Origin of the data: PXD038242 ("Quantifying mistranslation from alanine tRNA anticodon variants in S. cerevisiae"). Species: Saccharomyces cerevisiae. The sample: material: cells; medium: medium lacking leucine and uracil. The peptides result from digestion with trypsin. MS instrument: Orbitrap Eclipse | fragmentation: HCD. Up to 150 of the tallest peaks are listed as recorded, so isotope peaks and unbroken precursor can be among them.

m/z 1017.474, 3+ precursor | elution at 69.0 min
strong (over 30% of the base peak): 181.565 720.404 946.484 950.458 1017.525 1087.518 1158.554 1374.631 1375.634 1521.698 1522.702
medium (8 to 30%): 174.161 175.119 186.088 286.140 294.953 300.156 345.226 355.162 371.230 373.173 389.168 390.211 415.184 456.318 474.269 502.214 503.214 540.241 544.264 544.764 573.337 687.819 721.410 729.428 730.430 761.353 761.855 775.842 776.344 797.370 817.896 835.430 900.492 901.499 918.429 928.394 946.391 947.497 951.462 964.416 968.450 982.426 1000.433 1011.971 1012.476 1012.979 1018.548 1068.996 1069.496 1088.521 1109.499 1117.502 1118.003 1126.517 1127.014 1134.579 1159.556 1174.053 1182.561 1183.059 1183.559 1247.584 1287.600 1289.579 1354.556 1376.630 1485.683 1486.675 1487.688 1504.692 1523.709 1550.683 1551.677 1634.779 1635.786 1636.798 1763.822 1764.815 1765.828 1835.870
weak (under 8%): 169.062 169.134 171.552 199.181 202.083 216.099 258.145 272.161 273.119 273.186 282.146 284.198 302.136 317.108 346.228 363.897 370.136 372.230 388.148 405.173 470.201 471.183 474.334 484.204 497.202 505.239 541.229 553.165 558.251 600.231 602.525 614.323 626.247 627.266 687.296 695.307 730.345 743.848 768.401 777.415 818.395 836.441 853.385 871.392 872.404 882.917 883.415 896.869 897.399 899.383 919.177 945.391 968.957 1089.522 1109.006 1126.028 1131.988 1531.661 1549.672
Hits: {"ANSDK(ac)ELNNSTAEIFSEAHDDFVEK(ac)R": 0.90}
Modifications: acetylation on K5 and acetylation on K25
Elemental formula: C129H196N36O50
Theoretical neutral mass: 3049.3901 Da
Explained intensity: 54%
Backbone bonds with an ion: 22 of 25
Source protein: Phospholipid-transporting ATPase DRS2 (DRS2, P39524)
Neutral mass: 3049.400 Da
Order not fixed by the main ion series: A1-N2, T11-E13
Peak assignments: 1521.70 is y12 | 1522.70 is y12+i | 1374.63 is y11 | 1087.52 is y8 | 1158.55 is y9 | 720.40 is y5 | 1375.63 is y11+i | 950.46 is y7 | 1634.78 is y13 | 1159.56 is y9+i | 1635.79 is y13+i | 835.43 is y6 | 1088.52 is y8+i | 345.23 is y2 | 373.17 is int. SDK(ac) | 300.16 is int. K(ac)E | 474.27 is y3 | 951.46 is y7+i | 1069.50 is y18²⁺+i | 1012.48 is y17²⁺+i | 1763.82 is b16 | 1764.82 is b16+i | 175.12 is y1 | 1183.06 is y20²⁺+i | 544.26 is y8²⁺ | 687.82 is y11²⁺ | 1183.56 is y20²⁺+2i | 286.14 is int. DK(ac) | 1011.97 is y17²⁺ | 1117.50 is y19-NH3²⁺ | 573.34 is y4 | 761.35 is y12²⁺ | 761.86 is y12²⁺+i | 1523.71 is y12+2i | 186.09 is b2 | 1069.00 is y18²⁺ | 389.17 is int. STAE | 502.21 is int. SDK(ac)E | 721.41 is y5+i | 1012.98 is y17²⁺+2i | 1174.05 is y20-NH3²⁺ | 355.16 is int. SDK(ac)-H2O | 1376.63 is y11+2i | 1182.56 is y20²⁺ | 968.45 is y16²⁺ | 544.76 is y8²⁺+i | 1636.80 is y13+2i | 415.18 is int. DK(ac)E | 817.90 is y13²⁺ | 540.24 is b5-H2O | 1118.00 is y19-NH3²⁺+i | 1765.83 is b16+2i | 273.12 is b3 | 388.15 is b4 | 687.30 is b6 | 258.15 is int. DK(ac)-CO | 1126.03 is y19²⁺ | 968.96 is y16²⁺+i | 282.15 is int. K(ac)E-H2O | 272.16 is int. K(ac)E-CO | 541.23 is b5-NH3 | 302.14 is int. TAE | 897.40 is b8-NH3 | 1089.52 is y8+2i | 370.14 is b4-H2O | 818.40 is y13²⁺+i | 169.06 is b2-NH3 | 346.23 is y2+i | 202.08 is int. NS | 558.25 is b5 | 317.11 is int. NSD